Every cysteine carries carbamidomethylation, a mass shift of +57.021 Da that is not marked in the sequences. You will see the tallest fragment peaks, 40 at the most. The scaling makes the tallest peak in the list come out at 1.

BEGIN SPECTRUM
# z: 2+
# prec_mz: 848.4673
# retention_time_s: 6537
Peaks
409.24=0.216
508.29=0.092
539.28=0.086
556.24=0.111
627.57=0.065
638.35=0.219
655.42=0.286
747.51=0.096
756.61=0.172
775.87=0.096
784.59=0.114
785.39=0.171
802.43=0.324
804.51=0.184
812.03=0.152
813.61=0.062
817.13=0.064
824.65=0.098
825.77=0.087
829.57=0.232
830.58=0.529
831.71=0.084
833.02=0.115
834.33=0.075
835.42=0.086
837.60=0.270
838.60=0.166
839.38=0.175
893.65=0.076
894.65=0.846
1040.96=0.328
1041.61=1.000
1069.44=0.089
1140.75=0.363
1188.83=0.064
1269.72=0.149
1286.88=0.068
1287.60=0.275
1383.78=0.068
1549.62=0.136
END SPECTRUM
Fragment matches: {"y7": 837.60, "y8": 894.65, "y9": 1041.61, "y10": 1140.75, "y11": 1269.72, "y12": 1383.78, "y13++": 756.61, "b5": 556.24, "b6": 655.42, "b7": 802.43, "y13-H2O++": 747.51, "b4-H2O": 409.24, "b5-NH3": 539.28, "b6-NH3": 638.35, "b7-NH3": 785.39, "p-H2O++": 839.38, "y7 isotope": 838.60}
Candidate: IAQNEVFGPILVMMK(+6.02) - almost certain
Monoisotopic mass: 1694.9195 Da
Error: +0.3 ppm
Measured neutral mass: 1694.920 Da
Order not fixed by the main ion series: I1-A2, P9-K15

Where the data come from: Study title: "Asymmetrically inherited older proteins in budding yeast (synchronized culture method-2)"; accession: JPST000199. Source species: Saccharomyces cerevisiae. The sample: run type: fraction series; material: daughter cells; time: one synchronized cell cycle from virgin G1 cells; fraction: 11. Proteins were proteolysed with trypsin. Instrument: LTQ Orbitrap. The fragment scans are low resolution (about ±0.5 m/z).